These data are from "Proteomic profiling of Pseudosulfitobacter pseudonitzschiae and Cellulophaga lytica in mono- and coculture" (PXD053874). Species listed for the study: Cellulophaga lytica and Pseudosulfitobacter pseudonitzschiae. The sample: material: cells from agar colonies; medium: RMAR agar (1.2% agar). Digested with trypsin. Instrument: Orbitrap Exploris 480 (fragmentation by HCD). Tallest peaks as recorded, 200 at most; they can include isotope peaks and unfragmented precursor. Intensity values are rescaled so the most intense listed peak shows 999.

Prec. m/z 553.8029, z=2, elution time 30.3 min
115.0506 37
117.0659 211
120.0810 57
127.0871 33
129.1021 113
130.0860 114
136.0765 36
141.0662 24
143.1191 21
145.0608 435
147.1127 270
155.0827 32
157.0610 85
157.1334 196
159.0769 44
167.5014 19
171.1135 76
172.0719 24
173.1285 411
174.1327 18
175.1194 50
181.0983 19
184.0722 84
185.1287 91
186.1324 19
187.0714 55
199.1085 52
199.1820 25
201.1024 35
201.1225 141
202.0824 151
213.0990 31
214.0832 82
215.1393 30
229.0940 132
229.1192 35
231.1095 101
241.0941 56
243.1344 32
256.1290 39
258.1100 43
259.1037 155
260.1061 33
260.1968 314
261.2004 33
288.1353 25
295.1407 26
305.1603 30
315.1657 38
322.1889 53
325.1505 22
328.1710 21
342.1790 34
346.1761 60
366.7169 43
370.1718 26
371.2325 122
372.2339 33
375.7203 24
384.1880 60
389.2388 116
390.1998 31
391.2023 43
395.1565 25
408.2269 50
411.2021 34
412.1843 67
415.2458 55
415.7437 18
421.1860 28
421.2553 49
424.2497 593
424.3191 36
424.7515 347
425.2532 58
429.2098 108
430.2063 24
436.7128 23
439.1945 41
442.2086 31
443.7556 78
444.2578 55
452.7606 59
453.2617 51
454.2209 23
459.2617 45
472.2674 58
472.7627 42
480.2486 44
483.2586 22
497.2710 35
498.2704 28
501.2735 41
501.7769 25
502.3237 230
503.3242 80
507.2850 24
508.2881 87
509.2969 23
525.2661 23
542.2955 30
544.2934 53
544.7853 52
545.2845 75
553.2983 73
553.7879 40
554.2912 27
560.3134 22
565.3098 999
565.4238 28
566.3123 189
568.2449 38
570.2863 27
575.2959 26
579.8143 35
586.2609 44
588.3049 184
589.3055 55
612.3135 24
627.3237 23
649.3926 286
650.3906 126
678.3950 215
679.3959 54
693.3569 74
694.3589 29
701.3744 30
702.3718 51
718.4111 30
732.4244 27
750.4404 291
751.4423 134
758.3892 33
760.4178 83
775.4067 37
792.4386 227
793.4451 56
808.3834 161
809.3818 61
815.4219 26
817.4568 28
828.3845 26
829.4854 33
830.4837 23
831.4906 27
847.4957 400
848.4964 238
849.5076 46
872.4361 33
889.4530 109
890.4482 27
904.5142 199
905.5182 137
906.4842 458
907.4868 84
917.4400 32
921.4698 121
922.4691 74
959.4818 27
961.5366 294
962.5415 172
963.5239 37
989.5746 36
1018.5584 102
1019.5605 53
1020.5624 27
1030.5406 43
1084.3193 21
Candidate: SLNNIGSVFR 99%
Modifications: none | Elemental formula: C48H79N15O15 | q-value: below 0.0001 | Source protein: tRNA/rRNA methyltransferase (SpoU) (Celly_1929, F0RD51) | Protein positions: 34-43 | Species: Cellulophaga lytica
Assigned peaks:
120.08,imm F
173.13,a2
174.13,a2 isotope
175.12,y1
201.12,b2
305.16,y2-NH3
315.17,b3
322.19,y2
342.18,internal-LNN
411.20,b4-H2O
412.18,b4-NH3
421.26,y3
429.21,b4
508.29,y4
525.27,b5-NH3
542.30,b5
545.28,precursor-NH3++
565.31,y5
566.31,y5 isotope
678.40,y6
679.40,y6 isotope
775.41,y7-NH3
792.44,y7
793.45,y7 isotope
889.45,y8-NH3
906.48,y8
907.49,y8 isotope
Likely also present: SGGGPTFLEIK, 2+, precursor 553.30. Ions: b2 145.06, y1 147.11, b3 202.08, b4 259.10, y2 260.20, y3 389.24, y4 502.32, y5 649.39, y6 750.44, y7 847.50, y8 904.51, b10 959.48, y9 961.54, y10 1018.56